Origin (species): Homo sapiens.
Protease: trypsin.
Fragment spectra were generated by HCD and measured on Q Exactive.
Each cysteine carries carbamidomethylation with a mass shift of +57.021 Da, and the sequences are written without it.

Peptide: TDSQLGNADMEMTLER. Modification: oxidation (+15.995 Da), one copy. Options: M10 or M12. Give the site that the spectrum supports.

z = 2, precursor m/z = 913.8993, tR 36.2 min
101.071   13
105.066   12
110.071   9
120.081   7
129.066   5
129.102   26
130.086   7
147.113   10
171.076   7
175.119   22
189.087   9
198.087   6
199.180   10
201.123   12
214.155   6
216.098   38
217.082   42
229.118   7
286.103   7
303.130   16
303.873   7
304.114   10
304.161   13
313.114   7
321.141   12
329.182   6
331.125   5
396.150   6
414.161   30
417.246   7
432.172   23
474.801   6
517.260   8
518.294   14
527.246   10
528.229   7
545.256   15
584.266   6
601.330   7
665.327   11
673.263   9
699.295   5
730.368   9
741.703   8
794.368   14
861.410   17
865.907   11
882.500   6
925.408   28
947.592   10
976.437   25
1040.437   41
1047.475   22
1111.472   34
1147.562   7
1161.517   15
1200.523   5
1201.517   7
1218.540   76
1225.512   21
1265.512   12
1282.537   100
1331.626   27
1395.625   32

A fit to y5 at 665.327 and y6 at 794.368 is obtained with M12 and not with M10. Site = M12; peptide = TDSQLGNADMEM[+15.9949]TLER.

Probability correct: 0.99
Fragment matches: 175.119: y1; 304.161: y2; 417.246: y3; 518.294: y4; 665.327: y5; 794.368: y6; 925.408: y7; 1040.437: y8; 1111.472: y9; 1225.512: y10; 1282.537: y11; 1395.625: y12; 217.082: b2; 304.114: b3; 432.172: b4; 545.256: b5; 601.330: y5-64; 730.368: y6-64; 861.410: y7-64; 976.437: y8-64; 1047.475: y9-64; 1161.517: y10-64; 1218.540: y11-64; 1265.512: y11-17; 1331.626: y12-64; 286.103: b3-18; 414.161: b4-18; 527.246: b5-18; 528.229: b5-17; 584.266: b6-18; 699.295: b7-17; 189.087: a2; 517.260: a5; 198.087: internal-SQ-18; 216.098: internal-SQ; 313.114: internal-DSQ-18; 329.182: internal-SQL; 331.125: internal-DSQ; 101.071: imm. Q